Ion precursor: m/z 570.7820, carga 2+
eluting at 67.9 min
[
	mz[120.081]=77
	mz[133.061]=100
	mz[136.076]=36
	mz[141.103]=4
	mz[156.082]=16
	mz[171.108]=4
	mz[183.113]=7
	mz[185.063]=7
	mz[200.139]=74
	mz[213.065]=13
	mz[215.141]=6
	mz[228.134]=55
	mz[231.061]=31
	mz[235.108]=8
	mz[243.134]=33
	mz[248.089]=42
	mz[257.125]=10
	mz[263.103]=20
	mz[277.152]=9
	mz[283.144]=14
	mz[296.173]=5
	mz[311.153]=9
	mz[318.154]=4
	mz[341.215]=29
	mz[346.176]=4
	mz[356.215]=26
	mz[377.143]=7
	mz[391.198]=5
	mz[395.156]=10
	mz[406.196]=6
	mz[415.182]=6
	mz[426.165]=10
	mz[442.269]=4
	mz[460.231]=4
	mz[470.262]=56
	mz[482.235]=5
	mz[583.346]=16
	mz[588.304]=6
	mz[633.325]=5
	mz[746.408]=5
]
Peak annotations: 133.061 (y1 +N) | 248.089 (y2 +D) | 395.156 (y3 +F) | 228.134 (b2 +NI) | 341.215 (b3 +I) | 470.262 (b4 +E) | 583.346 (b5 +L) | 746.408 (b6 +Y) | 231.061 (y2-17) | 377.143 (y3-18) | 200.139 (a2) | 442.269 (a4) | 215.141 (int. IE-28) | 235.108 (int. FD-28) | 243.134 (int. IE) | 263.103 (int. FD) | 277.152 (int. LY) | 406.196 (int. ELY) | 426.165 (int. YFD) | 120.081 (F immonium) | 136.076 (Y immonium)
Peptide: NIIELYFDN - high, 99%
Mods: none; Molecular formula: C53H77N11O17; Cleavages seen: 7 of 8; Measured neutral mass: 1139.549 Da

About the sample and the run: Cleavage enzyme: trypsin.